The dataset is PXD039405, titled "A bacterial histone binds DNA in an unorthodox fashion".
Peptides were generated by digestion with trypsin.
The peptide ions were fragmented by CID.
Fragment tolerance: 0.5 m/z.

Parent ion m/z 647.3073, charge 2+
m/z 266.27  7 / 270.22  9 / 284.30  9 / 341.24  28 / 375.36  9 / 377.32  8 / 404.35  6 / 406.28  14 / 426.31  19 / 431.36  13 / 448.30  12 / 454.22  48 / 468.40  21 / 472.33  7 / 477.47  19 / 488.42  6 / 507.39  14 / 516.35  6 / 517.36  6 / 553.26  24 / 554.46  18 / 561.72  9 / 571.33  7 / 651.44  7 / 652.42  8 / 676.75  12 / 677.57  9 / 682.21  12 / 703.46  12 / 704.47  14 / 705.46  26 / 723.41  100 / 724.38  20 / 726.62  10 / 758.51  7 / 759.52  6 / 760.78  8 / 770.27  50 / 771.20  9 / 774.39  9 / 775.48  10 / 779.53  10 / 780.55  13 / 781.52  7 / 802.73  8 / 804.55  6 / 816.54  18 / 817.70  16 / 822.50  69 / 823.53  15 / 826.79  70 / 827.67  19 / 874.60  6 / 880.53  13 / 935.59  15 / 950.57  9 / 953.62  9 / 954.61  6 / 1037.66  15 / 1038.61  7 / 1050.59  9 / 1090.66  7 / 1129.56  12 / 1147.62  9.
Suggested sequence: EGGDLVEYFHK
Reliability: 0.99
Modifications: none; Formula: C59H84N14O19; Precursor mass error: -2.8 ppm; Bonds covered: 7 of 10; Source protein: UDP-N-acetylmuramoylalanine--D-glutamate ligase (murD, A0A1Z3NDP4); Protein's organism: Bdellovibrio bacteriovorus; Measured neutral mass: 1292.600 Da
Fragment matches: 266.27 -> y2-H2O; 284.30 -> y2; 341.24 -> b4-H2O; 431.36 -> y3; 454.22 -> b5-H2O; 468.40 -> y7++; 472.33 -> b5; 553.26 -> b6-H2O; 571.33 -> b6; 705.46 -> y5-H2O; 723.41 -> y5; 724.38 -> y5 isotope; 804.55 -> y6-H2O; 822.50 -> y6; 823.53 -> y6 isotope; 935.59 -> y7; 1050.59 -> y8; 1090.66 -> y9-NH3; 1129.56 -> b10-H2O; 1147.62 -> b10